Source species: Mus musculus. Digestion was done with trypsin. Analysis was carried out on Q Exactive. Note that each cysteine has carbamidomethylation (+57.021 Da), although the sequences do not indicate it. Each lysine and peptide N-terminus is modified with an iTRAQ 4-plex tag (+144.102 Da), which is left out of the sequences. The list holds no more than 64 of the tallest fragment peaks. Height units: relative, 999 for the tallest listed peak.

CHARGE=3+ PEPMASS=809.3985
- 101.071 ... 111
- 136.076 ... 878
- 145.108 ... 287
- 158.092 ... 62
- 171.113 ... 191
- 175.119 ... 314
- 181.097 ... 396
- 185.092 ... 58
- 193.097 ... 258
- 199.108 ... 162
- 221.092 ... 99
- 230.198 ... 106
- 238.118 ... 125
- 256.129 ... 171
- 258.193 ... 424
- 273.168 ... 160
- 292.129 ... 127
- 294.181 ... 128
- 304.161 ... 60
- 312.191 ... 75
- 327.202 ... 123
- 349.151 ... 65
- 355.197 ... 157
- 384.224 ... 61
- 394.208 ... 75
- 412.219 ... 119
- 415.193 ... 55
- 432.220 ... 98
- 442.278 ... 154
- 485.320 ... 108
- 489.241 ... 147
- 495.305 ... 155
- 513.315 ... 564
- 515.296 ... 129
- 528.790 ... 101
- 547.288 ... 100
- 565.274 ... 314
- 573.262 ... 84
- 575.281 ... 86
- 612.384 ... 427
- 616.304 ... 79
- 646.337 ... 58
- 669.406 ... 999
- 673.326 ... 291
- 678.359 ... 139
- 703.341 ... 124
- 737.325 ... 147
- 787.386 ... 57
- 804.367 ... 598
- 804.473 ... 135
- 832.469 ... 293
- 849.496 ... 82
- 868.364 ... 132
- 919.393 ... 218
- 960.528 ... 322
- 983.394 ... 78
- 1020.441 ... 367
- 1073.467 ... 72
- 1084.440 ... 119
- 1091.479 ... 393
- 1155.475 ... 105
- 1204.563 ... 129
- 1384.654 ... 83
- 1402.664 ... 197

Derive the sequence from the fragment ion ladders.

Precursor (3+) at m/z 809.3985: neutral mass 2425.174 Da.

y ladder from the C-terminus, baseline water + proton = 19.018:
y1 175.119: +156.101 = R
y2 304.161: +129.042 = E
y3 432.220: +128.059 = Q
y ion 737.325: +305.105 = residues left unassigned
y ion 868.364: +131.039 = M
y ion 983.394: +115.030 = D
y ion 1084.440: +101.046 = T
y ion 1155.475: +71.035 = A
Difference between MH+ and the last y ion: 1270.71 = residues left unassigned

b series, reading in from the N-terminus, initial value a proton (1.007):
b1 258.193: +257.186 = L/I with the terminal +144.10
b3 442.278: +184.085 = perhaps P + S (order unknown)
b4 513.315: +71.037 = A
b5 612.384: +99.069 = V
b6 669.406: +57.022 = G
b7 832.469: +163.063 = Y
b8 960.528: +128.059 = Q

Between the cleavages of b 960.528 and y 1155.475, by the precursor mass: 311.19 = residues left unassigned

From these steps alone: L<gap 184.085>AVGYQ<gap 311.19>ATDM<gap 305.105>QER. Each L may be isoleucine.

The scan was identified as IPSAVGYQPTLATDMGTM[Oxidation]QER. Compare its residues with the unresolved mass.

PS weighs 184.085, for the gap of 184.085.
PTL weighs 311.185, for the gap of 311.19.
GTM[Oxidation] weighs 305.105, for the gap of 305.105.
The whole peptide comes to 2425.174 Da, against 2425.174 measured.

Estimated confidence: 95%
Peak labels: [(175.119, "y_1"), (304.161, "y_2"), (432.220, "y_3"), (737.325, "y_6"), (868.364, "y_7"), (983.394, "y_8"), (1084.440, "y_9"), (1155.475, "y_10"), (258.193, "b_1"), (442.278, "b_3"), (513.315, "b_4"), (612.384, "b_5"), (669.406, "b_6"), (832.469, "b_7"), (960.528, "b_8"), (158.092, "y_1-NH3"), (415.193, "y_3-NH3"), (616.304, "y_5-CH4SO"), (673.326, "y_6-CH4SO"), (804.367, "y_7-CH4SO"), (919.393, "y_8-CH4SO"), (1020.441, "y_9-CH4SO"), (1091.479, "y_10-CH4SO"), (1204.563, "y_11-CH4SO"), (1402.664, "y_13-CH4SO"), (495.305, "b_4-H2O"), (230.198, "a_1"), (485.320, "a_4"), (804.473, "a_7"), (171.113, "internal-AV"), (181.097, "internal-PT-H2O"), (185.092, "internal-PS"), (193.097, "internal-GY-CO"), (199.108, "internal-PT"), (221.092, "internal-GY"), (238.118, "internal-PSA-H2O"), (256.129, "internal-PSA"), (292.129, "internal-YQ"), (294.181, "internal-PTL-H2O"), (312.191, "internal-PTL"), (349.151, "internal-GYQ"), (355.197, "internal-PSAV"), (412.219, "internal-PSAVG"), (575.281, "internal-PSAVGY"), (101.071, "Imm-Q"), (136.076, "Imm-Y"), (145.108, "cleaved tag")]